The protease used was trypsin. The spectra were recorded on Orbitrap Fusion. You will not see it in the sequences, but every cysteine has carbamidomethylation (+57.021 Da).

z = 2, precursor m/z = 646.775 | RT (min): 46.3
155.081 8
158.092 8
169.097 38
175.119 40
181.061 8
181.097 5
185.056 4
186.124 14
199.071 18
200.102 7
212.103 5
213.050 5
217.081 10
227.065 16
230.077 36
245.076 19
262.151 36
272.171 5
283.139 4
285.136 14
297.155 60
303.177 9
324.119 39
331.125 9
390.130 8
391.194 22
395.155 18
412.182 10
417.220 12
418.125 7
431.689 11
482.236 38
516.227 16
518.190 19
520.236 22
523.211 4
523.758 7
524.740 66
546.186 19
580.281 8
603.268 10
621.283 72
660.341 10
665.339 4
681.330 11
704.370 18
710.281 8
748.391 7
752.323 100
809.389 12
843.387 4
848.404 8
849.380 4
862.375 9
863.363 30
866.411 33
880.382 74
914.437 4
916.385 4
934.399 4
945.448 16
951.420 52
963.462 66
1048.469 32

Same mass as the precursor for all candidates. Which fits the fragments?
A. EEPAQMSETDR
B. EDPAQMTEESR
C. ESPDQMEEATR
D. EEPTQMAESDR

EDPAQMTEESR, option B.

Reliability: confident, 99%
Labelled peaks:
175.119 → y(1)
262.151 → y(2)
391.194 → y(3)
520.236 → y(4)
621.283 → y(5)
752.323 → y(6)
880.382 → y(7)
951.420 → y(8)
1048.469 → y(9)
524.740 → y(9)++
245.076 → b(2)
158.092 → y(1)-NH3
603.268 → y(5)-H2O
862.375 → y(7)-H2O
863.363 → y(7)-NH3
431.689 → y(7)-H2O++
934.399 → y(8)-NH3
516.227 → y(9)-NH3++
227.065 → b(2)-H2O
324.119 → b(3)-H2O
395.155 → b(4)-H2O
523.211 → b(5)-H2O
217.081 → a(2)
169.097 → int. PA
200.102 → int. AQ
297.155 → int. PAQ
412.182 → int. DPAQ